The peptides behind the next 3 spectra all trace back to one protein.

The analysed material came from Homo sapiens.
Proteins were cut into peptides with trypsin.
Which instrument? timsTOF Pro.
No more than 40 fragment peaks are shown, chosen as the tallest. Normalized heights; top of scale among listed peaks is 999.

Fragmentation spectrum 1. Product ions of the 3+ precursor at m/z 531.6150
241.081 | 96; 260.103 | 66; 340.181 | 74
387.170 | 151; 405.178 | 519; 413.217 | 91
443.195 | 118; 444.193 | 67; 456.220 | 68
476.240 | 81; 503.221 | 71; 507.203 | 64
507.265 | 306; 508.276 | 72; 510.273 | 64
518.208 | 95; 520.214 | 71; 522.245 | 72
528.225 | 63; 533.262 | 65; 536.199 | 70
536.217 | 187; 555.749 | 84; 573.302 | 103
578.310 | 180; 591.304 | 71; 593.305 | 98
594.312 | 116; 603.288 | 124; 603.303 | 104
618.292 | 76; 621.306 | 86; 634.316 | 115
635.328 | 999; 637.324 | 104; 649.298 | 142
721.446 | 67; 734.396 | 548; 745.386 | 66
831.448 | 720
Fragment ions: 507.27: y4 | 578.31: y5 +A | 635.33: y6 +G | 734.40: y7 +V | 831.45: y8 +P | 405.18: b3 +QEF | 536.22: b4 +M | 649.30: b5 +I | 618.29: y6-NH3 | 241.08: b2-NH3 | 387.17: b3-H2O | 518.21: b4-H2O | 621.31: a5
Assignment: QEFMILPVGAANFR
How sure: 0.99

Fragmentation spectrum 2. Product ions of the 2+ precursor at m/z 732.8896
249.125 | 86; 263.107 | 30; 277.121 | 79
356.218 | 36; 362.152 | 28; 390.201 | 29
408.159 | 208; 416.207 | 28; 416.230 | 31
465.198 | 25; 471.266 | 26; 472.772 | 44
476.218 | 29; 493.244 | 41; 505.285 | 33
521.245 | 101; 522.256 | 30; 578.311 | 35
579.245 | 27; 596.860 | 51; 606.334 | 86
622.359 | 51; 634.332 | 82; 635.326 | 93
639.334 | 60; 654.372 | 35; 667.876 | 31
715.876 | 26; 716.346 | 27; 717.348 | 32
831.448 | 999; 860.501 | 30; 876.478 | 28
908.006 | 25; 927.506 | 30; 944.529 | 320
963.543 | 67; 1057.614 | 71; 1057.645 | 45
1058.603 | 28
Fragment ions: 578.31: y5 | 635.33: y6 +G | 831.45: y8 +PV | 416.23: y8 2+ | 944.53: y9 +L | 472.77: y9 2+ | 1057.61: y10 +I | 277.12: b2 +EF | 408.16: b3 +M | 521.25: b4 +I | 634.33: b5 +L | 927.51: y9-NH3 | 249.13: a2 | 606.33: a5 | 505.29: internal FMIL
Assignment: EFMILPVGAANFR
How sure: 0.99

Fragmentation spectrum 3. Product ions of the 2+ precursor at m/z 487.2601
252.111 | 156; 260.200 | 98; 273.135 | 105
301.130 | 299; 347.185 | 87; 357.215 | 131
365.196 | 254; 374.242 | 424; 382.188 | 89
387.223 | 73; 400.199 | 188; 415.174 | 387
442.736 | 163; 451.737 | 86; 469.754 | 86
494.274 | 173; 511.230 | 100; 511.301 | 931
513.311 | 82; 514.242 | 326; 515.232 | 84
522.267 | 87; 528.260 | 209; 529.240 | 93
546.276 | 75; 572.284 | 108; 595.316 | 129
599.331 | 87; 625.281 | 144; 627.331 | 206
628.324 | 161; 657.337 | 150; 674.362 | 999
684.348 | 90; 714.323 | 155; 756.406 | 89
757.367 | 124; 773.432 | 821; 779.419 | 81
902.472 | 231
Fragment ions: 260.20: y2 +LK | 374.24: y3 +N | 511.30: y4 +H | 674.36: y5 +Y | 773.43: y6 +V | 387.22: y6 2+ | 902.47: y7 +E | 451.74: y7 2+ | 714.32: b6 | 357.22: y3-NH3 | 494.27: y4-NH3 | 657.34: y5-NH3 | 756.41: y6-NH3 | 442.74: y7-H2O 2+ | 252.11: internal HN | 273.14: internal YH-CO | 301.13: internal YH | 365.20: internal HNL | 400.20: internal VYH | 415.17: internal YHN | 514.24: internal VYHN | 528.26: internal YHNL | 529.24: internal EVYH
Assignment: AEVYHNLK
How sure: 0.99

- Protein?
  Alpha-enolase (ENO1, P06733).

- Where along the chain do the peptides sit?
  QEFMILPVGAANFR (166-179), EFMILPVGAANFR (167-179), AEVYHNLK (186-193).

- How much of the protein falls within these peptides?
  22/434 residues (5%).